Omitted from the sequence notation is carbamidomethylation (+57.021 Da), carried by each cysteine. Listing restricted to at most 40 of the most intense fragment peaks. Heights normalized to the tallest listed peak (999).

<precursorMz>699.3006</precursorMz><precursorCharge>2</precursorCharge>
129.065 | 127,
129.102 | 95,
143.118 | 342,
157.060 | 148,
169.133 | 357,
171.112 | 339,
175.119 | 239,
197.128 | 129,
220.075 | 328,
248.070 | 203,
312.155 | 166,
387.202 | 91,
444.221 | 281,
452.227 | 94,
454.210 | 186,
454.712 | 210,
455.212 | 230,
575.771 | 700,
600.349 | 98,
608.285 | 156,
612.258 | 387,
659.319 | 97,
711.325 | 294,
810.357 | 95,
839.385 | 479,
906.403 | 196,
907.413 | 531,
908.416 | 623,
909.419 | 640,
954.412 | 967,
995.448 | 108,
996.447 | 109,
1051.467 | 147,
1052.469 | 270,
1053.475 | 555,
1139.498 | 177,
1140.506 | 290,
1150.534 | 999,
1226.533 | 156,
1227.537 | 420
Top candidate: CSPVDQVCNYR - 99%
Matched intensity: 49%; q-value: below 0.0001; Protein: VDE lipocalin domain-containing protein (KIW84_071368, A0A9D4VIM2); Protein's organism: Pisum sativum
Ion assignments: 1150.534 y(9) | 954.412 y(7) | 575.771 y(9)(2+) | 1053.475 y(8) | 839.385 y(6) | 612.258 y(4) | 169.133 internal PV-28 | 220.075 a(2) | 711.325 y(5) | 175.119 y(1) | 248.070 b(2) | 312.155 internal PVD | 197.128 internal PV | 452.227 y(3)

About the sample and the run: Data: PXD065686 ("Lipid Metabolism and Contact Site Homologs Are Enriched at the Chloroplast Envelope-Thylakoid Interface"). Species sampled: Lathyrus oleraceus. Conditions of this sample: material: chloroplast membrane fraction; extract: sucrose gradient membrane fraction, in-gel tryptic digest. For digestion, trypsin was used. The data come from Orbitrap Eclipse.